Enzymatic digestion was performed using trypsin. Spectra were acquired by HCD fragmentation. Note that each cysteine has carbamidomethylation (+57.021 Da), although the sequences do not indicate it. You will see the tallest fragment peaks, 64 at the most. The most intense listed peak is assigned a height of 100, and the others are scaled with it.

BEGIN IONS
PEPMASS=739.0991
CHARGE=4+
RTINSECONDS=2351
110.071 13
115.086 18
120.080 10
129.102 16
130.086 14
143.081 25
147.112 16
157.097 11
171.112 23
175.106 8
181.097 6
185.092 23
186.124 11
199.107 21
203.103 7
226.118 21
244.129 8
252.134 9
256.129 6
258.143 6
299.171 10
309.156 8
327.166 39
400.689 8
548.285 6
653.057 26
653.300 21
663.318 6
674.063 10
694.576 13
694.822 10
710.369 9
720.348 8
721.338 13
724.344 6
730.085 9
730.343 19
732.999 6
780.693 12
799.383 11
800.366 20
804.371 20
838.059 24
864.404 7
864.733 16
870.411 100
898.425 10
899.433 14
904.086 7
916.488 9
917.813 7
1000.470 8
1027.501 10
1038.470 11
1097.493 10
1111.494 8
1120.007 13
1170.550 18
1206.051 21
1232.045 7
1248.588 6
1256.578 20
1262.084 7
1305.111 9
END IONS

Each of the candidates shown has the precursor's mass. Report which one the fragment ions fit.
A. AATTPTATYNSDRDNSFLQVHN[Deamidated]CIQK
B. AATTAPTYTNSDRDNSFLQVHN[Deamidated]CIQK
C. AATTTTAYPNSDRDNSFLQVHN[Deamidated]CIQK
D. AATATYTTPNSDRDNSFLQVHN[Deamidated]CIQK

A fits best.

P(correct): 95%
Ion assignments:
147.112	y1
548.285	y4
663.318	y5
800.366	y6
400.689	y6^2
899.433	y7
1027.501	y8
1038.470	y17^2
1120.007	y18^2
1170.550	y19^2
780.693	y19^3
1206.051	y20^2
804.371	y20^3
1256.578	y21^2
838.059	y21^3
1305.111	y22^2
870.411	y22^3
904.086	y23^3
721.338	y25^4
143.081	b2
244.129	b3
129.102	y1-18
130.086	y1-17
258.143	y2-17
1111.494	y18-17^2
226.118	b3-18
327.166	b4-18
115.086	a2
171.112	internal TP-28
175.106	internal TT-28
181.097	internal TP-18
185.092	internal TT-18
199.107	internal TP
203.103	internal TT
110.071	imm. H
120.080	imm. F